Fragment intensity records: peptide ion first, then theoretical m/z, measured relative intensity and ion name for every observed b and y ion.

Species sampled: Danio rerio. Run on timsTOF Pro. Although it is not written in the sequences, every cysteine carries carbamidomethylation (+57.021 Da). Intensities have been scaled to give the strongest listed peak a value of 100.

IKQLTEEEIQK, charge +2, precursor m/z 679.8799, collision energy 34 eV
242.186,98 [b2];
517.298,63 [y4];
584.377,24 [b5];
646.341,67 [y5];
775.383,20 [y6];
876.431,80 [y7];
971.504,100 [b8];
989.515,47 [y8]

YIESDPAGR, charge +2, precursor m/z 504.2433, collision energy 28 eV
232.140,34 [y2];
277.155,54 [b2];
400.230,100 [y4];
406.197,31 [b3];
493.229,36 [b4];
515.257,15 [y5];
602.289,30 [y6];
608.256,19 [b5];
731.332,80 [y7];
844.416,18 [y8]

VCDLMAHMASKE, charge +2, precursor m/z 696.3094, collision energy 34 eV
260.106,52 [b2];
276.155,48 [y2];
363.187,60 [y3];
375.133,100 [b3];
434.225,65 [y4];
488.217,41 [b4];
565.265,31 [y5];
619.258,11 [b5];
690.295,9 [b6];
702.324,60 [y6];
773.361,15 [y7];
827.354,4 [b7];
904.402,16 [y8];
958.394,13 [b8];
1017.486,46 [y9];
1029.431,44 [b9];
1116.464,13 [b10];
1132.513,26 [y10]

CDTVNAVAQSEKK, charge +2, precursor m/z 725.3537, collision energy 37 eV
275.208,61 [y2];
276.065,88 [b2];
377.113,100 [b3];
476.181,11 [b4];
491.282,44 [y4];
619.341,13 [y5];
661.261,50 [b6];
690.378,43 [y6];
760.329,23 [b7];
789.446,26 [y7];
860.484,33 [y8];
974.527,33 [y9];
1073.595,23 [y10];
1175.500,11 [b11];
1289.670,28 [y12]

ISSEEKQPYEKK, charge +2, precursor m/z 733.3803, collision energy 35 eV
275.208,78 [y2];
288.155,22 [b3];
404.250,17 [y3];
417.198,25 [b4];
546.241,43 [b5];
567.314,34 [y4];
664.366,100 [y5];
674.336,30 [b6];
792.425,28 [y6];
802.394,48 [b7];
920.520,28 [y7];
1049.563,21 [y8];
1178.605,29 [y9];
1191.553,8 [b10];
1265.637,41 [y10]

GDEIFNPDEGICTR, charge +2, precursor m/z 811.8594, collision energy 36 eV
302.098,93 [b3];
415.182,66 [b4];
436.197,54 [y3];
562.251,58 [b5];
606.303,100 [y5];
676.294,36 [b6];
850.372,46 [y7];
947.425,13 [y8];
1061.468,76 [y9];
1208.536,18 [y10]

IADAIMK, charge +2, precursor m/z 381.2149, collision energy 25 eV
278.153,64 [y2];
300.155,51 [b3];
371.193,76 [b4];
391.237,57 [y3];
462.274,81 [y4];
577.301,100 [y5];
648.339,47 [y6]

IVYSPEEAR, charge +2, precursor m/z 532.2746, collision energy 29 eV
375.199,51 [y3];
376.223,37 [b3];
504.241,25 [y4];
601.294,79 [y5];
688.326,100 [y6];
689.350,25 [b6];
851.389,60 [y7];
889.430,20 [b8];
950.458,28 [y8]

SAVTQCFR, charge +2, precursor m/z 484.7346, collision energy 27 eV
258.145,20 [b3];
322.187,19 [y2];
359.193,21 [b4];
482.218,68 [y3];
487.251,13 [b5];
610.277,42 [y4];
647.282,9 [b6];
711.324,100 [y5];
810.393,47 [y6];
881.430,12 [y7]

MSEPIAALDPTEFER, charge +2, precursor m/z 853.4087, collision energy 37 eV
304.162,46 [y2];
348.122,68 [b3];
445.175,89 [b4];
451.230,55 [y3];
558.259,70 [b5];
580.273,27 [y4];
629.296,57 [b6];
681.320,13 [y5];
700.333,62 [b7];
778.373,63 [y6];
813.417,37 [b8];
893.400,100 [y7];
928.444,11 [b9];
1006.484,45 [y8];
1077.521,13 [y9];
1148.558,49 [y10];
1261.642,27 [y11];
1358.695,15 [y12]

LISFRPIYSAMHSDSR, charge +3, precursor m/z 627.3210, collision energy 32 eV
227.175,23 [b2];
262.151,51 [y2];
301.138,41 [y5++];
309.192,32 [b5++];
314.207,12 [b3];
366.658,44 [y6++];
377.178,34 [y3];
402.177,29 [y7++];
414.261,23 [b7++];
445.693,23 [y8++];
464.210,100 [y4];
495.792,5 [b8++];
527.225,27 [y9++];
574.827,24 [b10++];
601.269,50 [y5];
617.377,10 [b5];
632.293,10 [y11++];
710.344,34 [y12++];
714.430,16 [b6];
732.309,31 [y6];
752.392,30 [b13++];
783.878,7 [y13++];
803.346,13 [y7];
809.906,61 [b14++];
827.394,45 [y14++];
827.514,11 [b7];
883.936,47 [y15++];
890.378,20 [y8];
990.577,15 [b8];
1053.442,20 [y9];
1077.609,20 [b9];
1148.646,12 [b10];
1166.526,5 [y10];
1263.579,12 [y11];
1279.687,13 [b11]

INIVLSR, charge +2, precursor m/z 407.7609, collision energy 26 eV
228.134,18 [b2];
262.151,21 [y2];
341.218,22 [b3];
375.235,77 [y3];
440.287,12 [b4];
474.303,100 [y4];
587.388,63 [y5];
701.430,72 [y6]